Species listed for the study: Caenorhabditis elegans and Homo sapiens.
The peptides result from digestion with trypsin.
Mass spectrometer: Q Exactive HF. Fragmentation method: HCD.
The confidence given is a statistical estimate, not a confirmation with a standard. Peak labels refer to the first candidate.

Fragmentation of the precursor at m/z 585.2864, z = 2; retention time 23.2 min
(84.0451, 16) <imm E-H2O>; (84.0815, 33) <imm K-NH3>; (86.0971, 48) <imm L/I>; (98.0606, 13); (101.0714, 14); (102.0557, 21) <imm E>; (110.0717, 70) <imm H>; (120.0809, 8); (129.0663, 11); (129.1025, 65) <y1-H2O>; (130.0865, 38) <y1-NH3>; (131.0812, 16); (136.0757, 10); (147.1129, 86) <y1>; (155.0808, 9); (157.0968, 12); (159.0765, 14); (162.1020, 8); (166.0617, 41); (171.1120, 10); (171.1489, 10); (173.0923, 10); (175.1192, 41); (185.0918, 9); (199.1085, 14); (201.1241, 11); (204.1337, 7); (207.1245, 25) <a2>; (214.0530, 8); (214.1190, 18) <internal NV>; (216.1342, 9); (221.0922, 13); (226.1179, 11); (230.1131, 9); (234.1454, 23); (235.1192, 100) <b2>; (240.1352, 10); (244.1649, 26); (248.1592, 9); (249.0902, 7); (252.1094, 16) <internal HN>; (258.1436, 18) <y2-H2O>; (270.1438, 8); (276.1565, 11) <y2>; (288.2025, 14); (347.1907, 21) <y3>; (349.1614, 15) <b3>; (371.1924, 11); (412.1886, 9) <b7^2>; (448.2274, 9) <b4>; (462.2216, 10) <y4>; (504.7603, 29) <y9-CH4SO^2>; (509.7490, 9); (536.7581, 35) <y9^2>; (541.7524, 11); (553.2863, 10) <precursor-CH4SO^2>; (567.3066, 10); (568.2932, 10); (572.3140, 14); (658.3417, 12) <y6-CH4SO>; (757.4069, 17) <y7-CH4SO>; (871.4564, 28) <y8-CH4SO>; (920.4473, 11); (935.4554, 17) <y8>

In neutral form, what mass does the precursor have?
Taking the proton mass 1.00728 off the m/z and then multiplying by 2 gives 1168.558 Da.

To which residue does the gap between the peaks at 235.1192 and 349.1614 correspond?
Here the gap is 114.0422, a match for asparagine (N) with its residue mass of 114.0429.

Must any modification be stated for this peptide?
Yes: oxidation on M5.

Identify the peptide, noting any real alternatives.
- PHNVM(+15.99)IDAEK - 0.99